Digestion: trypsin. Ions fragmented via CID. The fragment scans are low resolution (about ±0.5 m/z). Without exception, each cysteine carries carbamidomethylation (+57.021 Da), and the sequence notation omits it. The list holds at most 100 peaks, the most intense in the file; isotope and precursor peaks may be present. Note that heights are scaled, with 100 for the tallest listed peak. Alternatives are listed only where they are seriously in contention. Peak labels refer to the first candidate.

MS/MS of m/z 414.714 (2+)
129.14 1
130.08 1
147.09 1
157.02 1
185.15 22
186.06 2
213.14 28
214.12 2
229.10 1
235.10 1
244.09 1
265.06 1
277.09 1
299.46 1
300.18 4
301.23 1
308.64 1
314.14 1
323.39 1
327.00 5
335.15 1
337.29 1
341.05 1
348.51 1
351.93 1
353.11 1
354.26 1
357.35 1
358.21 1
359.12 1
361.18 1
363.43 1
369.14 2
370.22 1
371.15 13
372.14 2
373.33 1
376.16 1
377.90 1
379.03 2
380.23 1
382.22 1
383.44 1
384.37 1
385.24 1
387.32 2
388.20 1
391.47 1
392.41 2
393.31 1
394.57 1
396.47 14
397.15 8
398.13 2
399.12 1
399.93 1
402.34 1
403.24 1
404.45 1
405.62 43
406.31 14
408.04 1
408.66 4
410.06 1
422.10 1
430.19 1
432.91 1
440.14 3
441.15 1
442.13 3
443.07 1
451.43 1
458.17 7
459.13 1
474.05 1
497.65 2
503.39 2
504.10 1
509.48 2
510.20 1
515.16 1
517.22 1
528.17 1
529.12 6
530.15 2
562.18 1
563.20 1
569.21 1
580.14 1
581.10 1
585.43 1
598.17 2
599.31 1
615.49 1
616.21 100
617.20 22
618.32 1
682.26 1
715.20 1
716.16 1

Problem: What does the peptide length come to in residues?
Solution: 9 amino acid residues.

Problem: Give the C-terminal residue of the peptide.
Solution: Residue: histidine (H).

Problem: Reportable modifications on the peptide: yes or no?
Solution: Modifications to report: none.

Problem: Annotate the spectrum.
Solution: 185.15 is a2+, 213.14 is b2+ or y2+, 300.18 is b3+, 369.14 is b4-H2O+, 371.15 is y4+, 372.14 is y4+ isotope, 405.62 is precursor-H2O++, 440.14 is b5-H2O+, 441.15 is b5-H2O+ isotope, 442.13 is y5+, 443.07 is y5+ isotope, 458.17 is b5+, 459.13 is b5+ isotope, 529.12 is y6+, 530.15 is y6+ isotope, 616.21 is y7+, 617.20 is y7+ isotope

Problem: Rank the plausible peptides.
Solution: LVSSAGTGH
Probability correct: 0.99
Competing matches: nothing close

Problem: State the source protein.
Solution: Large ribosomal subunit protein bL33 (rpmG, P0A7P1), residues 11 to 19.

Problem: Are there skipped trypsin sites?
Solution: It has none.

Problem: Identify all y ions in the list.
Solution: y4, y5, y6 and y7.

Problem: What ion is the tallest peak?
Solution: At m/z 616.21: y7+, corresponding to the last 7 residues (SSAGTGH), charge 1+.